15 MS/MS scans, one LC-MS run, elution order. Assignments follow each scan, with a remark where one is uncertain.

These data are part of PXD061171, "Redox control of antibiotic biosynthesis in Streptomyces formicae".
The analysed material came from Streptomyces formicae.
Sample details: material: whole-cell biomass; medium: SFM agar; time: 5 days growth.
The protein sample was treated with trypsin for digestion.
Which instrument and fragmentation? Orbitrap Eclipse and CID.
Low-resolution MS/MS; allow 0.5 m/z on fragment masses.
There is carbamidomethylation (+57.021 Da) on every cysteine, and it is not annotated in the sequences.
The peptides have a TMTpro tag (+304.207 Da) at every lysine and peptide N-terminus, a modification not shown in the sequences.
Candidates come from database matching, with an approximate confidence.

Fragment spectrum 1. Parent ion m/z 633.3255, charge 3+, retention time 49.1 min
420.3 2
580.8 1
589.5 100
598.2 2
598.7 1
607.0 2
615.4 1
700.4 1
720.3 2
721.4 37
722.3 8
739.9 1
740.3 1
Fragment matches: [(589.5, "y10++"), (721.4, "b3"), (722.3, "b3 isotope")]
Leading candidate: DWDPSHRPPPAYR, 90%
Mods: only the fixed ones
Precursor error: -0.5 ppm
Precursor neutral mass: 1896.955 Da
Residues whose order the peaks leave open: D1-D3, P4-R13

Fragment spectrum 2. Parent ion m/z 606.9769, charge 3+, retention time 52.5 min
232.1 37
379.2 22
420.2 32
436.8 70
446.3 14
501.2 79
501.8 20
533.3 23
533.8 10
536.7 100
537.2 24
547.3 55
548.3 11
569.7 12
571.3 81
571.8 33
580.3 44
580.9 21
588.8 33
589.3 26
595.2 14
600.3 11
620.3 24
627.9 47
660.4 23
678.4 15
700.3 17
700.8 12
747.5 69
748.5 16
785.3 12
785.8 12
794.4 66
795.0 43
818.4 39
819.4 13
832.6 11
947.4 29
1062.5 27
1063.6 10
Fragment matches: [(232.1, "y2"), (379.2, "b4++"), (420.2, "b1"), (436.8, "b5++"), (446.3, "y4"), (501.2, "b6++"), (533.3, "b2"), (536.7, "b7++"), (547.3, "y5"), (548.3, "y5 isotope"), (571.3, "b8-H2O++"), (580.3, "b8++"), (600.3, "y11++"), (620.3, "b3"), (627.9, "b9-H2O++"), (660.4, "y6"), (678.4, "b10-H2O++"), (700.3, "y13++"), (747.5, "y7"), (748.5, "y7 isotope"), (785.3, "b12-H2O++"), (794.4, "b12++"), (818.4, "y8"), (819.4, "y8 isotope"), (947.4, "y9"), (1062.5, "y10"), (1063.6, "y10 isotope")]
Leading candidate: DISHDEASITVDGR, 99%
Mods: only the fixed ones
Precursor error: +0.5 ppm
Precursor neutral mass: 1817.909 Da
Residues whose order the peaks leave open: V11-D12, G13-R14

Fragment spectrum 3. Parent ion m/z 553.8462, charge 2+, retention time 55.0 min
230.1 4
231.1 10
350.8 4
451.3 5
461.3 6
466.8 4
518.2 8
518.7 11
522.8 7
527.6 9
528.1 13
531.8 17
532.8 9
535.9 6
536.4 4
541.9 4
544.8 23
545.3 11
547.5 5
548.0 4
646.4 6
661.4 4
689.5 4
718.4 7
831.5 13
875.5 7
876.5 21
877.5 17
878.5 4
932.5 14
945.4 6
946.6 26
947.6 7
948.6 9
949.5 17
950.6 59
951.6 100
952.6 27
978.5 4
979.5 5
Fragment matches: [(461.3, "b2"), (544.8, "parent-H2O++"), (646.4, "y6"), (661.4, "b4"), (718.4, "b5"), (831.5, "b6"), (932.5, "b7")]
Leading candidate: GVVTGLTR, 90%
Mods: only the fixed ones
Precursor error: -0.1 ppm
Precursor neutral mass: 1105.678 Da
Residues whose order the peaks leave open: G1-V2, V3-T4

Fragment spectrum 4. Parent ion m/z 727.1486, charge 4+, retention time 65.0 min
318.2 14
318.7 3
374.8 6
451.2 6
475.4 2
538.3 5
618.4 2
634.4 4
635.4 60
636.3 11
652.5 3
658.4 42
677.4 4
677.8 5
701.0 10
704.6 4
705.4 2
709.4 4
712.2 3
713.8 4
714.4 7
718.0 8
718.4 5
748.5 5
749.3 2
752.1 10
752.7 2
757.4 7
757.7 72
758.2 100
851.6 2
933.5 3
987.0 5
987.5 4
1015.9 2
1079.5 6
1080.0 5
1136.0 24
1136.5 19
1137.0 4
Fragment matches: [(318.2, "y3++"), (374.8, "y4++"), (451.2, "y1"), (475.4, "b2"), (538.3, "y2"), (618.4, "y3-NH3"), (635.4, "y3"), (636.3, "y3 isotope"), (713.8, "b10++"), (748.5, "y4"), (851.6, "b5"), (933.5, "y6"), (987.0, "b12++"), (1079.5, "b14++"), (1136.0, "b15++")]
Leading candidate: AVTQFTDDEDNKGQLPSK, 99%
Mods: only the fixed ones
Precursor error: +0.1 ppm
Precursor neutral mass: 2904.565 Da
Residues whose order the peaks leave open: A1-V2, T3-F5, T6-D10, N11-K12, G13-Q14

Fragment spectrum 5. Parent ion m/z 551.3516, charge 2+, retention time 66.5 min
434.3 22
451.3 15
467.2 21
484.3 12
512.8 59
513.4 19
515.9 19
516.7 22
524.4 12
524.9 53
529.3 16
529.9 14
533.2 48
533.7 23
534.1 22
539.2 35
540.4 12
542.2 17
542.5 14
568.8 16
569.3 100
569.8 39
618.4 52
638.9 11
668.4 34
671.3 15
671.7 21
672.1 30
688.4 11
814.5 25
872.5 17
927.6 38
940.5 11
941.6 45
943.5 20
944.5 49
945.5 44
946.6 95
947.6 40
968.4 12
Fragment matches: [(434.3, "b1"), (484.3, "y4"), (542.5, "parent-H2O++"), (618.4, "b3"), (668.4, "y6"), (814.5, "b5"), (927.6, "b6")]
Leading candidate: EALPVLR, 30%; or EAIPVIR, 30%; or EAIPVLR, 30%
The sequence fits with Ile and with Leu.
Precursor neutral mass: 1100.689 Da

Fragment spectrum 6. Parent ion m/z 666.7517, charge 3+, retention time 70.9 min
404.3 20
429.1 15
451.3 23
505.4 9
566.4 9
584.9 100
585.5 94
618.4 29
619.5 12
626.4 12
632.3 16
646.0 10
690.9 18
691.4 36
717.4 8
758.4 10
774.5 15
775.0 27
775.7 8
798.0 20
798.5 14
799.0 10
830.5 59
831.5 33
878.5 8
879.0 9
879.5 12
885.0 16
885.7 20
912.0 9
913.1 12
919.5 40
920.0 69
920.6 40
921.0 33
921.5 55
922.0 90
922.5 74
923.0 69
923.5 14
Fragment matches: [(404.3, "b1"), (451.3, "y1"), (505.4, "b2"), (566.4, "y2"), (584.9, "y5++"), (618.4, "b3"), (619.5, "b3 isotope"), (691.4, "y7++"), (717.4, "b8++"), (774.5, "b9++"), (798.0, "y9++"), (830.5, "b5"), (831.5, "b5 isotope")]
Leading candidate: VTIPDGLKDK, 99%
Mods: only the fixed ones
Precursor error: -0.5 ppm
Precursor neutral mass: 1997.233 Da
Residues whose order the peaks leave open: P4-D5, G6-K8

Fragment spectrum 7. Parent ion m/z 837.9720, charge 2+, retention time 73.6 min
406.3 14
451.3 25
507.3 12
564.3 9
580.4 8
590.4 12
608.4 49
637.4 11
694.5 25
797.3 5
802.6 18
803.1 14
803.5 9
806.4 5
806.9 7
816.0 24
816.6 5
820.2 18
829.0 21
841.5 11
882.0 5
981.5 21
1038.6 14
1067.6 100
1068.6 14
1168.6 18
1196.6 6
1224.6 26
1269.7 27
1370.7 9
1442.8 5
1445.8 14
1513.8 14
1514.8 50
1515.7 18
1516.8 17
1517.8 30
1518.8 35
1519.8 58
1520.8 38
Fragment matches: [(406.3, "b1"), (451.3, "y1"), (507.3, "b2"), (580.4, "a3"), (590.4, "b3-H2O"), (608.4, "b3"), (637.4, "y2"), (694.5, "y3"), (806.4, "a5"), (816.6, "b5-H2O"), (829.0, "parent-H2O++"), (841.5, "y4"), (981.5, "b6"), (1038.6, "b7"), (1067.6, "y6"), (1068.6, "y6 isotope"), (1168.6, "y7"), (1196.6, "a8"), (1224.6, "b8"), (1269.7, "y8")]
Leading candidate: TTTPEFGWK, 99%
Mods: only the fixed ones
Precursor error: +1.2 ppm
Precursor neutral mass: 1673.929 Da
Residues whose order the peaks leave open: P4-E5

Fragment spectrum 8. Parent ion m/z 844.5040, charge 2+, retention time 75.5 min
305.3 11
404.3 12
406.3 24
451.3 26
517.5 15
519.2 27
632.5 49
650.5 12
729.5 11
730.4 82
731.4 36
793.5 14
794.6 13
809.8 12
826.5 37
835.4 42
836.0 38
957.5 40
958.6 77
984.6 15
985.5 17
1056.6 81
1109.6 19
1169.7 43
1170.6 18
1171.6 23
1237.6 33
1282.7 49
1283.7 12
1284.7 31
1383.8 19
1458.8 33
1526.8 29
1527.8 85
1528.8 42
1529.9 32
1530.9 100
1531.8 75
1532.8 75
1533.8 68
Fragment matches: [(406.3, "b1"), (519.2, "b2"), (632.5, "b3"), (730.4, "y8"), (826.5, "y9-NH3"), (835.4, "parent-H2O++"), (957.5, "y10"), (958.6, "b6"), (1056.6, "y11"), (1169.7, "y12"), (1170.6, "y12 isotope"), (1282.7, "y13")]
Leading candidate: TLIVNLPGSTGGVR, 90%
Mods: only the fixed ones
Precursor error: -1.1 ppm
Precursor neutral mass: 1686.993 Da
Residues whose order the peaks leave open: N5-L6, P7-R14

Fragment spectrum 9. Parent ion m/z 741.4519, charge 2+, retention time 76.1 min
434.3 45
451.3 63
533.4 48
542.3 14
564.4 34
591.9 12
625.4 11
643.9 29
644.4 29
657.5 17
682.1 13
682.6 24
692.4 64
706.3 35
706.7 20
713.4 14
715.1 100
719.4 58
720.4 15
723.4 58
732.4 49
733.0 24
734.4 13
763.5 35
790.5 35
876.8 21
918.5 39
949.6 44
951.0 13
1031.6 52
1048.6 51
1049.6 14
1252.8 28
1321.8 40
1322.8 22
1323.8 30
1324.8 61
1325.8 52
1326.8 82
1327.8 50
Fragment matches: [(434.3, "b1"), (451.3, "y1"), (533.4, "b2"), (564.4, "y2"), (692.4, "y3"), (719.4, "b3"), (720.4, "b3 isotope"), (732.4, "parent-H2O++"), (763.5, "y4"), (790.5, "b4"), (918.5, "b5"), (949.6, "y5"), (1031.6, "b6"), (1048.6, "y6"), (1049.6, "y6 isotope")]
Leading candidate: EVWAQLK, 99%
Mods: only the fixed ones
Precursor error: -0.4 ppm
Precursor neutral mass: 1480.889 Da
Residues whose order the peaks leave open: none

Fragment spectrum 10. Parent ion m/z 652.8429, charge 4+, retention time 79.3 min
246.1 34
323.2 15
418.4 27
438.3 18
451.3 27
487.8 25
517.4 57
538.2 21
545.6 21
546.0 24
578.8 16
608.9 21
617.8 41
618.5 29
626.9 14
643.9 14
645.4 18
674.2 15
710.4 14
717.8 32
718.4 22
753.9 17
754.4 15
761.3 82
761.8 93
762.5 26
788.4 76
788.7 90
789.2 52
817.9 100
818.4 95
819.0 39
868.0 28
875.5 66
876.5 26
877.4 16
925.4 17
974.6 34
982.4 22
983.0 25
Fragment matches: [(246.1, "y2"), (418.4, "b1"), (438.3, "b5++"), (487.8, "b6++"), (517.4, "b2"), (546.0, "y14+++"), (608.9, "y10-H2O++"), (617.8, "y10++"), (645.4, "b3"), (674.2, "y11++ or b15+++"), (717.8, "y12++"), (761.8, "y13++"), (788.7, "b18+++"), (817.9, "y14++"), (875.5, "b5"), (876.5, "b5 isotope"), (925.4, "y16++"), (974.6, "b6"), (983.0, "y17++")]
Leading candidate: LVQDDVLSSIHIEEHEVDAR, 99%
Mods: only the fixed ones
Precursor error: -1.5 ppm
Precursor neutral mass: 2607.342 Da
Residues whose order the peaks leave open: S9-I10, H11-D18, A19-R20

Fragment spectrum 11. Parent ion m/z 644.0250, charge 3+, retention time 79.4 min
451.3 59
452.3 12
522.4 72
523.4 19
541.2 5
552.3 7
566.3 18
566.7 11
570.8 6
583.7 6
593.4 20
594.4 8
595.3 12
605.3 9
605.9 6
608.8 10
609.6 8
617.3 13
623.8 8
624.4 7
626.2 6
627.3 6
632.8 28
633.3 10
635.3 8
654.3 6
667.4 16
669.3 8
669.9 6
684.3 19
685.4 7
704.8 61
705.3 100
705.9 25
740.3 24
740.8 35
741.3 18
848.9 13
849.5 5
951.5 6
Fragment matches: [(451.3, "y1"), (452.3, "y1 isotope"), (522.4, "y2"), (523.4, "y2 isotope"), (593.4, "y3"), (594.4, "y3 isotope"), (605.3, "b8++"), (623.8, "y9++"), (669.3, "b9++"), (684.3, "b3"), (685.4, "b3 isotope"), (705.3, "b10++"), (740.8, "b11++"), (951.5, "b6")]
Leading candidate: MTFPGLEEQAAK, 90%
Mods: only the fixed ones
Precursor error: +0.3 ppm
Precursor neutral mass: 1929.053 Da
Residues whose order the peaks leave open: M1-F3, P4-L6

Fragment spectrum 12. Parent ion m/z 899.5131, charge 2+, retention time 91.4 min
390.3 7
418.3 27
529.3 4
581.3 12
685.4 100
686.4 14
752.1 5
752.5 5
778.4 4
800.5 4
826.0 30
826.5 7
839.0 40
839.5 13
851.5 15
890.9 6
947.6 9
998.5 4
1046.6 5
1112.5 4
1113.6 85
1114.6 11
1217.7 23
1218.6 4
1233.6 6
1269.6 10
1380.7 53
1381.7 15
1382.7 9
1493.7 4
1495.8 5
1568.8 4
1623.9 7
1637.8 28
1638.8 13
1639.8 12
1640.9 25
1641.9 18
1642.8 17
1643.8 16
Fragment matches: [(390.3, "a1"), (418.3, "b1"), (529.3, "y4"), (581.3, "b2"), (685.4, "y6"), (686.4, "y6 isotope"), (752.5, "b4"), (800.5, "y7"), (851.5, "b5"), (947.6, "y8"), (998.5, "b6"), (1046.6, "y9"), (1113.6, "b7"), (1114.6, "b7 isotope"), (1217.7, "y11"), (1218.6, "y11 isotope"), (1269.6, "b9"), (1380.7, "y12"), (1381.7, "y12 isotope"), (1495.8, "b11"), (1623.9, "b12")]
Leading candidate: LYGNVFDGVLIQR, 99%
Mods: only the fixed ones
Precursor error: +0.4 ppm
Precursor neutral mass: 1797.012 Da
Residues whose order the peaks leave open: G3-N4, G8-V9

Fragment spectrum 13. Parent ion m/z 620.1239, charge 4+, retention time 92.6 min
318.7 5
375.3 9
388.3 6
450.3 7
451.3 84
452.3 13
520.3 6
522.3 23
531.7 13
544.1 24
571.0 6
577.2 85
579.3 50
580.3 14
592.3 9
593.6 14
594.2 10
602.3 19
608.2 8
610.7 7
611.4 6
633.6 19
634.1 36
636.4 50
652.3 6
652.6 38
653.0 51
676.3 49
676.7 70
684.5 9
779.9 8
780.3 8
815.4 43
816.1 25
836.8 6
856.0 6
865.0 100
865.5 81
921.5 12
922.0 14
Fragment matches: [(318.7, "y4++"), (375.3, "y5++"), (451.3, "y1"), (452.3, "y1 isotope"), (522.3, "y2"), (579.3, "y3"), (580.3, "y3 isotope"), (636.4, "y4"), (684.5, "y11-H2O++"), (779.9, "b13++"), (815.4, "b14++"), (856.0, "b15-H2O++"), (865.0, "b15++"), (922.0, "b16++")]
Leading candidate: IAPPPAGLASHIEAVIGGAK, 90%
Mods: only the fixed ones
Precursor error: +0.1 ppm
Precursor neutral mass: 2476.466 Da
Residues whose order the peaks leave open: I1-E13

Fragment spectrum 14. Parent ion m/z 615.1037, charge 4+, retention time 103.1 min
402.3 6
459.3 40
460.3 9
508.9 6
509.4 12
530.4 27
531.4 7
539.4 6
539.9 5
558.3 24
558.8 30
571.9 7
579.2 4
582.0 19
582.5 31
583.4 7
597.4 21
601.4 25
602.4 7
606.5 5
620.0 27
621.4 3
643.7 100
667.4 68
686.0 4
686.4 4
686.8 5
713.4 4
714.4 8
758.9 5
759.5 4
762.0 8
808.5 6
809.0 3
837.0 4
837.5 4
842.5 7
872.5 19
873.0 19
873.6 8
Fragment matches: [(402.3, "y3"), (459.3, "y4"), (460.3, "y4 isotope"), (530.4, "y5"), (531.4, "y5 isotope"), (558.3, "b2"), (601.4, "y6"), (602.4, "y6 isotope"), (714.4, "y7"), (758.9, "b11++"), (837.0, "b13++"), (842.5, "y9"), (872.5, "b14++")]
Leading candidate: RPISITAVVDCVGALAAGNLR, 99%
Mods: only the fixed ones
Precursor error: -0.0 ppm
Precursor neutral mass: 2456.386 Da
Residues whose order the peaks leave open: R1-P2, I3-C11, N19-R21

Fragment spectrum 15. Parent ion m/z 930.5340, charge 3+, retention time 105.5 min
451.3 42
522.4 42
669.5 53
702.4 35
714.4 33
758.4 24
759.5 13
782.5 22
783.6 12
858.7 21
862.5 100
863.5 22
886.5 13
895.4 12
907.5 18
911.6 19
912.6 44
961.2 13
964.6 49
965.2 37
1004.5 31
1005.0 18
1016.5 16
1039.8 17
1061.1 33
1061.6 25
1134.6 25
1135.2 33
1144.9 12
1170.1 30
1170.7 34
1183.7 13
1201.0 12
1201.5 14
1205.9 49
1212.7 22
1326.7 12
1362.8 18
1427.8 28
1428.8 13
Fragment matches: [(451.3, "y1"), (522.4, "y2"), (669.5, "y3"), (702.4, "b4"), (714.4, "b11++"), (782.5, "y4"), (783.6, "y4 isotope"), (862.5, "b5"), (863.5, "b5 isotope"), (907.5, "y14-NH3++ or y14-H2O++"), (911.6, "y5"), (964.6, "y15++"), (1004.5, "b16++"), (1016.5, "b7"), (1039.8, "y6"), (1061.1, "b17++"), (1134.6, "b18++ or y7-H2O"), (1170.1, "b19++"), (1212.7, "b9"), (1326.7, "b10"), (1362.8, "y9"), (1427.8, "b11"), (1428.8, "b11 isotope")]
Leading candidate: VNALCPGPVNTPLLQELFAK, 99%
Mods: only the fixed ones
Precursor error: -0.2 ppm
Precursor neutral mass: 2788.580 Da
Residues whose order the peaks leave open: V1-L4, P6-G7, P8-V9, P12-L14